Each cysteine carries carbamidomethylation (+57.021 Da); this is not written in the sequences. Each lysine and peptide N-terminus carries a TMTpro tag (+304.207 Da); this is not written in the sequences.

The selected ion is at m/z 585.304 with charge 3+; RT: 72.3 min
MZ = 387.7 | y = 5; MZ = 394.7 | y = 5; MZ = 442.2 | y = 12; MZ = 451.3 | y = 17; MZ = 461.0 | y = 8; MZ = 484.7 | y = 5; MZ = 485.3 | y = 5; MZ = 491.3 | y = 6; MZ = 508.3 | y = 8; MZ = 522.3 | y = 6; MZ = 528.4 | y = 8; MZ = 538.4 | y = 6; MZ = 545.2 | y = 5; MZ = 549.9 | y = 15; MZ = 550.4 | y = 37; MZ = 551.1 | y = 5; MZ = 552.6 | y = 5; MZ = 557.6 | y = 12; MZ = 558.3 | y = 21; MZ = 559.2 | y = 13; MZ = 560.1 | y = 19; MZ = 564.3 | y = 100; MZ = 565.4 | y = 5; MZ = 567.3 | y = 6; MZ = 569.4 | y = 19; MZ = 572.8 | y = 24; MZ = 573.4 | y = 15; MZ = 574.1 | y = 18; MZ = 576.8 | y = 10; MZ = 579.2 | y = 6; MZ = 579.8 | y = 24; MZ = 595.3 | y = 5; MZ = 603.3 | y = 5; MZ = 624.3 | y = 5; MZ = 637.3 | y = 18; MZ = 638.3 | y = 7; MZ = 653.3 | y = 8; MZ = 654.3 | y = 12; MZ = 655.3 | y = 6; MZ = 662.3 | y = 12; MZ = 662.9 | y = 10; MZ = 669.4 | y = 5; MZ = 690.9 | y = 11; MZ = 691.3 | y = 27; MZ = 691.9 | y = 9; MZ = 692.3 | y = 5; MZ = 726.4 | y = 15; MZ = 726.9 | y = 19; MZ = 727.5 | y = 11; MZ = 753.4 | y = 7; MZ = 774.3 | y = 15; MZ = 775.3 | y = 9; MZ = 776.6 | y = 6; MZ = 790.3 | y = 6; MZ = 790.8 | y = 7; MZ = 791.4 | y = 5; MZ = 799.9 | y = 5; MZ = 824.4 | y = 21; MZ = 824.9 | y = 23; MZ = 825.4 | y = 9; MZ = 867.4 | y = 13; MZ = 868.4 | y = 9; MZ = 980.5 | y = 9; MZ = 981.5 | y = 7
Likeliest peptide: WYVNLHSLM[Oxidation]DR
Estimated confidence: 99%
Other contenders: n/a
Modified residues: oxidation on M9
Formula: C73[13C]7H121N19[15N]2O21S
Calculated mass: 1752.8942 Da
Intensity explained: 20%
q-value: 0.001
Source protein: Endonuclease domain-containing 1 protein (ENDOD1, O94919)
Protein positions: 174-184
Stretches of unproven order: L8-R11
Fragment annotation: 387.7 is y(6)²⁺, 491.3 is b(1), 550.4 is y(4), 637.3 is y(5), 638.3 is y(5)+i, 654.3 is b(2), 655.3 is b(2)+i, 753.4 is b(3), 774.3 is y(6), 775.3 is y(6)+i, 867.4 is b(4), 868.4 is b(4)+i, 980.5 is b(5), 981.5 is b(5)+i

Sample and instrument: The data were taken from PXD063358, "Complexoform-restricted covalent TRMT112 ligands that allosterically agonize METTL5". The sample originates from Homo sapiens. Sample conditions: strain: Ramos; material: cells; extract: streptavidin enrichment of probe-labelled proteins (protein-directed ABPP); method: TMT multiplex, MS3, Orbitrap; multiplexed conditions: DMSO or competitors FWG-1A, FWG-1B, FWG-2A, FWG-2B (50 µM, 3 h) followed by alkyne probes FWG-3A, FWG-3B, FWG-4A, FWG-4B (10 µM, 1 h); fraction: 10. Cleavage enzyme: trypsin. Method used for fragmentation: CID. Fragments were measured at unit resolution, so match them within 0.5 m/z.